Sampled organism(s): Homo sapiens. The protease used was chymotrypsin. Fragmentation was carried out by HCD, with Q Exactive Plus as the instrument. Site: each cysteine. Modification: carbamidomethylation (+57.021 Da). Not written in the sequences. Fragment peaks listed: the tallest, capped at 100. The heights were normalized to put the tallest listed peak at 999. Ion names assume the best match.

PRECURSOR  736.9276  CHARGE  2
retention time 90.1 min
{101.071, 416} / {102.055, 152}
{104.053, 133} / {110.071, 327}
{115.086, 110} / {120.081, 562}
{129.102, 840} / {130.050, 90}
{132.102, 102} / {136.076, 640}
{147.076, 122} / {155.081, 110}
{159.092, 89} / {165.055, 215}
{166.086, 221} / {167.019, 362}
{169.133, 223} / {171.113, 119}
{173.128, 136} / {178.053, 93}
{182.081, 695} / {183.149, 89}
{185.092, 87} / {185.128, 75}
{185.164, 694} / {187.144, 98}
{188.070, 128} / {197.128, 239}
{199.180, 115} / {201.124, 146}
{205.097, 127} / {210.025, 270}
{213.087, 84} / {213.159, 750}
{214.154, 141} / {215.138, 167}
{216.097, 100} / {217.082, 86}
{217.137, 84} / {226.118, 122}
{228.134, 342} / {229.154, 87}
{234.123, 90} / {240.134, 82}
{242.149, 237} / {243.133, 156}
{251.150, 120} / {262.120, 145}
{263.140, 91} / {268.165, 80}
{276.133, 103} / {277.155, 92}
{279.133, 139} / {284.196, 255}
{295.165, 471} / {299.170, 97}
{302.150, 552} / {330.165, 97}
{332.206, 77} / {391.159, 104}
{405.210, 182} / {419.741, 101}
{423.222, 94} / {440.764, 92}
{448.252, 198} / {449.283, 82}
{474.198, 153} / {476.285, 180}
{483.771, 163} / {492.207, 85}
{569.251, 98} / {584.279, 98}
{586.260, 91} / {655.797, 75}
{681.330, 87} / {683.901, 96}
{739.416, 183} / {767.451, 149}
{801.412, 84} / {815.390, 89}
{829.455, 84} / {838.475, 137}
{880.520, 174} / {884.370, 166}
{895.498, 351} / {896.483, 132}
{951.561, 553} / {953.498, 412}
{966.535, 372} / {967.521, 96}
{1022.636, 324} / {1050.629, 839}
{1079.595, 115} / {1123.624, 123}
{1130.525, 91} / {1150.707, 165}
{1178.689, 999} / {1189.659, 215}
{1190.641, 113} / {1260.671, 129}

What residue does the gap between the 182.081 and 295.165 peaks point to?
The gap comes to 113.084. The residue that fits is leucine or isoleucine (L/I), residue mass 113.084.

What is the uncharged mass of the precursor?
(m/z − 1.00728) × 2 = 1471.841 Da.

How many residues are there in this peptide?
Residues: 13.

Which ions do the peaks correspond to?
182.081 y(1) +Y, 295.165 y(2) +I, 423.222 y(3) +Q, 1189.659 y(10), 213.159 b(2) +VL, 284.196 b(3) +A, 767.451 b(7), 880.520 b(8) +L, 440.764 b(8)^2+, 951.561 b(9) +A, 476.285 b(9)^2+, 1050.629 b(10) +V, 1178.689 b(11) +Q, 277.155 y(2)-H2O, 405.210 y(3)-H2O, 185.164 a(2), 1022.636 a(10), 299.170 internal-AVQ, 101.071 imm. Q, 102.055 imm. E, 136.076 imm. Y

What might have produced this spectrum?
1. VLAPTRELAVQIY, probability 99%

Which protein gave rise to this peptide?
ATP-dependent RNA helicase DDX3X (DDX3X, O00571), residues 271 to 283 (other genes whose proteins hold it: 1).

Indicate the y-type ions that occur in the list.
y1, y2, y3 and y10.